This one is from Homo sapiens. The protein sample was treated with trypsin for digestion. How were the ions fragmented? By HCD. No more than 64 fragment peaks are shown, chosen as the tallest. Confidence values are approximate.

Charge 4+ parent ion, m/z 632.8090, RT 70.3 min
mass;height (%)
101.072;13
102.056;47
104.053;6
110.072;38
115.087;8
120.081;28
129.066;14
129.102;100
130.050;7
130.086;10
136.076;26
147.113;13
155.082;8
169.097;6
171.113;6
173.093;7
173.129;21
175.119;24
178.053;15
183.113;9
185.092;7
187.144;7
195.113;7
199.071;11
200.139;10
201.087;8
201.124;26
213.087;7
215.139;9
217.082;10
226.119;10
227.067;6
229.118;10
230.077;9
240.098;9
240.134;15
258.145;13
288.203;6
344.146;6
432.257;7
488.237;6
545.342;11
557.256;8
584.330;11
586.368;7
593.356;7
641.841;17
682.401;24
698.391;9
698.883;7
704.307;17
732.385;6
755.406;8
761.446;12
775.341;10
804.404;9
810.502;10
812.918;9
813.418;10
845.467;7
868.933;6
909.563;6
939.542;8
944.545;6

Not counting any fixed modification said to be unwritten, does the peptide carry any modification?
No.

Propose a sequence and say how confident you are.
{"KETESEAEDNLDDLEKHLREK": "near certain"}

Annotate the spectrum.
129.10,y1-18
102.06,Imm-E
110.07,Imm-H
682.40,y5
704.31,b6
641.84,y10(2+)
240.13,b2-18
258.15,b2
147.11,y1
584.33,y9(2+)
545.34,y4
810.50,y6
813.42,y13(2+) iso1
130.09,y1-17
775.34,b7
804.40,y13-17(2+)
812.92,y13(2+)
698.39,y11(2+)
557.26,b5-18
755.41,y12(2+)
939.54,y7
432.26,y3
868.93,y14-17(2+)
488.24,b4
344.15,b6-17(2+)

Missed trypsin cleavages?
The missed-cleavage count is 3, with no cut after K1, K16 and R19.

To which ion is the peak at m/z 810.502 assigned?
Ion y6 is the peak at m/z 810.502: the last 6 residues (KHLREK), charge 1+.

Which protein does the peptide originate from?
Serine/arginine repetitive matrix protein 1 (SRRM1, Q8IYB3), residues 870 to 890.

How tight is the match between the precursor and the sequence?
Using the theoretical m/z of 632.8082, one obtains an error of +1.2 ppm.